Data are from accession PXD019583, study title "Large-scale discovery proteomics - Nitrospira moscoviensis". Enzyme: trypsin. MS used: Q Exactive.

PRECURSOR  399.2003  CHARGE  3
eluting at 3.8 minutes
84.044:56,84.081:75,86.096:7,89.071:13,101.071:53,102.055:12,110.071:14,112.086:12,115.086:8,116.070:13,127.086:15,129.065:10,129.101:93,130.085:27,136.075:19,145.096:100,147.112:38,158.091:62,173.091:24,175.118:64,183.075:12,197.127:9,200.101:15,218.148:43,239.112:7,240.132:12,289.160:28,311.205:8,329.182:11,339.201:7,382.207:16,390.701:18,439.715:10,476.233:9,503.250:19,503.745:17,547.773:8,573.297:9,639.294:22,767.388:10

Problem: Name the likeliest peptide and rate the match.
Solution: TAQQKYEEAK [very strong, 99%]

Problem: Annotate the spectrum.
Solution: 145.10 -> a2, 129.10 -> y1-H2O, 84.08 -> imm(K-NH3), 84.04 -> imm(E-H2O), 101.07 -> imm(Q), 218.15 -> y2, 147.11 -> y1, 130.09 -> y1-NH3, 173.09 -> b2, 639.29 -> y5, 503.25 -> y8-H2O++, 136.08 -> imm(Y), 503.75 -> y8-NH3++, 102.06 -> imm(E), 329.18 -> y3-H2O, 767.39 -> y6, 439.72 -> y7-NH3++, 476.23 -> y4, 547.77 -> y9++

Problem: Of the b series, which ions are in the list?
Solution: b2.

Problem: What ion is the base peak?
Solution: Identity of m/z 145.096: a2 - the first 2 residues (TA), charge 1+, minus CO.

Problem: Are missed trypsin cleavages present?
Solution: Cleavage was missed after K5, for a total of 1.